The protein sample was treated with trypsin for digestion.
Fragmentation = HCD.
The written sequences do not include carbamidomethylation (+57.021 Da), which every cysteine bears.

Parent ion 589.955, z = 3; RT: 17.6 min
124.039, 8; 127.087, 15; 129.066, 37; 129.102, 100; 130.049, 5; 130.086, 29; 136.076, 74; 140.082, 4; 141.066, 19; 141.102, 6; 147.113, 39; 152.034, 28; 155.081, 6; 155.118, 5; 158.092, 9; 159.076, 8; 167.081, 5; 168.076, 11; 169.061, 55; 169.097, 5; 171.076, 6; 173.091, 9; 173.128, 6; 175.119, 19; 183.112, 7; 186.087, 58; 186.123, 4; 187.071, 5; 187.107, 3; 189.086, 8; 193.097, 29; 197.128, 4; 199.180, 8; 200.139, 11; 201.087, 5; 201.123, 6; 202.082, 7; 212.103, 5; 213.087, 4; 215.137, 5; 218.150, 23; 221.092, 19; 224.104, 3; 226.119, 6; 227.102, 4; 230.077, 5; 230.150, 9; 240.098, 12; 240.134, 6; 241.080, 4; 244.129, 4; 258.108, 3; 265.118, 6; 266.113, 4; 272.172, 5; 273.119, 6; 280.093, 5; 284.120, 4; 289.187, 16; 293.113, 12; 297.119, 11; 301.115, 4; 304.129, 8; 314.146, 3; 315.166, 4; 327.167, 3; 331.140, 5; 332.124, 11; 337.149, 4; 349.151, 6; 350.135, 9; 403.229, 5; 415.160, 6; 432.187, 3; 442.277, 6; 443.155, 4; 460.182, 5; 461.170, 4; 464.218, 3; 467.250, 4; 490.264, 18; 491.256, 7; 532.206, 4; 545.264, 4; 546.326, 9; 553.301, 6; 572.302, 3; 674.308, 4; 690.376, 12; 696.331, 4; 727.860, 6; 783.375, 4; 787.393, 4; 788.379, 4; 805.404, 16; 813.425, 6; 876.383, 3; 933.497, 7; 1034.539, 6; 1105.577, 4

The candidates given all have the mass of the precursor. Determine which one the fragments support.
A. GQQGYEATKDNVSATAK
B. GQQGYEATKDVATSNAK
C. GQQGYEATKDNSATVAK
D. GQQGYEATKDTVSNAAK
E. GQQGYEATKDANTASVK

(D)

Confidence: secure, 99%
Marked peaks: 129.102 is y1-H2O+, 130.086 is y1-NH3+, 136.076 is Imm-Y, 147.113 is y1+, 155.081 is internal AT-H2O, 158.092 is a2+, 168.076 is b2-H2O+, 169.061 is b2-NH3+, 169.097 is internal VS-H2O, 173.091 is internal AT, 186.087 is b2+, 187.107 is internal VS, 193.097 is internal GY-CO, 200.139 is y2-H2O+, 201.087 is internal EA, 201.123 is y2-NH3+, 202.082 is internal SN, 218.150 is y2+, 221.092 is internal GY, 230.150 is internal TK, 244.129 is internal KD, 265.118 is internal YE-CO, 273.119 is internal SNA, 289.187 is y3+, 293.113 is internal YE, 297.119 is b3-NH3+, 314.146 is b3+, 332.124 is internal GYE-H2O, 349.151 is internal QGY, 350.135 is internal GYE, 403.229 is y4+, 467.250 is y9++, 490.264 is y5+, 553.301 is y11++, 572.302 is y6-NH3+, 674.308 is b13-H2O++, 690.376 is y7+, 727.860 is y14++, 783.375 is y15-NH3++, 787.393 is y8-H2O+, 788.379 is y8-NH3+, 805.404 is y8+, 933.497 is y9+, 1034.539 is y10+, 1105.577 is y11+